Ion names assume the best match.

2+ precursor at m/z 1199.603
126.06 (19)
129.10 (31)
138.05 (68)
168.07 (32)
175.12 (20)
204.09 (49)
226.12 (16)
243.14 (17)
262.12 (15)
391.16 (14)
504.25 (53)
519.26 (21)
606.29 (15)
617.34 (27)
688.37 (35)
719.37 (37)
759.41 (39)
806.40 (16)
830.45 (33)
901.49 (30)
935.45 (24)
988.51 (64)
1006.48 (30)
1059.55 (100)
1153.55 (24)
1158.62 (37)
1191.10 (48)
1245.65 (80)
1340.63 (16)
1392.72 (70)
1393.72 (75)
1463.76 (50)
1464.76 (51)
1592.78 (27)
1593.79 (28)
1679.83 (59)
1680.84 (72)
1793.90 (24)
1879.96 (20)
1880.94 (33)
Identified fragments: y1 +R 175.12 | y4 +SQN 504.25 | y5 +L 617.34 | y6 +A 688.37 | y7 +A 759.41 | y8 +A 830.45 | y9 +A 901.49 | y10 +S 988.51 | y11 +A 1059.55 | y12 +V 1158.62 | y13 +S 1245.65 | y14 +F 1392.72 | y15 +A 1463.76 | y17 +SE 1679.83 | y19 +SL 1879.96 | b2 +KN 243.14 | b4 +FE 519.26 | b5 +S 606.29 | b6 +L 719.37 | b7 +S 806.40 | b8 +E 935.45 | b9 +A 1006.48 | b10 +F 1153.55 | b2-NH3 226.12 | precursor-NH3++ 1191.10 | internal-NF 262.12 | internal-NFE 391.16 | y14 M+1 1393.72 | y15 M+1 1464.76 | y17 M+1 1680.84
Candidate: KNFESLSEAFSVASAAAALSQNR (confidence 0.99)
Mods: none; Formula: C103H164N30O36; Intensity explained: 79%; Protein match: Dolichyl-diphosphooligosaccharide--protein glycosyltransferase subunit 2 (Rpn2, Q9DBG6); Location: 244-266; Neutral mass: 2397.191 Da

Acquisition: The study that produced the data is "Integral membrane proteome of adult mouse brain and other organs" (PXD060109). Taxonomy: Mus musculus. The sample: genotype: wild type; material: spleen; extract: integral membrane fraction (carbonate-extracted); time: adult. Peptides were produced with trypsin as the protease.